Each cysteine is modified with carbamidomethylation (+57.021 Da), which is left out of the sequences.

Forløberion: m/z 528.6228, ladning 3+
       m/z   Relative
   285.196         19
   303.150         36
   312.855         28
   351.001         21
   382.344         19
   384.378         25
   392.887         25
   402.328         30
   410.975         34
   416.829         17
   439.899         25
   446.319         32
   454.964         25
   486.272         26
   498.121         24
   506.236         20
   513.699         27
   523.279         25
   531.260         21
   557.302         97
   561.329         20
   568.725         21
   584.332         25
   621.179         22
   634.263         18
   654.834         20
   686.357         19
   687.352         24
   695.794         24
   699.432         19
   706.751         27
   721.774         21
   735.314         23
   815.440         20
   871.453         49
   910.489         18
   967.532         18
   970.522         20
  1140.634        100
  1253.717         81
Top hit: CGIIGIVGKEPVADR [90%]
Chemical formula: C68H118N20O21S; Theoretical neutral mass: 1582.8501 Da; Precursor error: -2.2 ppm; Bond coverage: 6 of 14; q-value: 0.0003; Protein's organism: Caulobacter vibrioides; Observed mass: 1582.847 Da; Order taken from the database: C1-I3, G5-I6, G8-K9, P11-R15
Fragment annotation: a(3)+ at 303.150 | y(5)+ at 557.302 | y(6)+ at 686.357 | y(8)+ at 871.453 | y(9)+ at 970.522 | y(11)+ at 1140.634 | y(12)+ at 1253.717

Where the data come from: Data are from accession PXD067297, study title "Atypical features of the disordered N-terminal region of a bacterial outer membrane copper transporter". This sample is of Caulobacter vibrioides NA1000 origin. Sample details: strain: NA1000; medium: PYE. The digest was prepared with trypsin. Measurements were performed with timsTOF Pro as the instrument.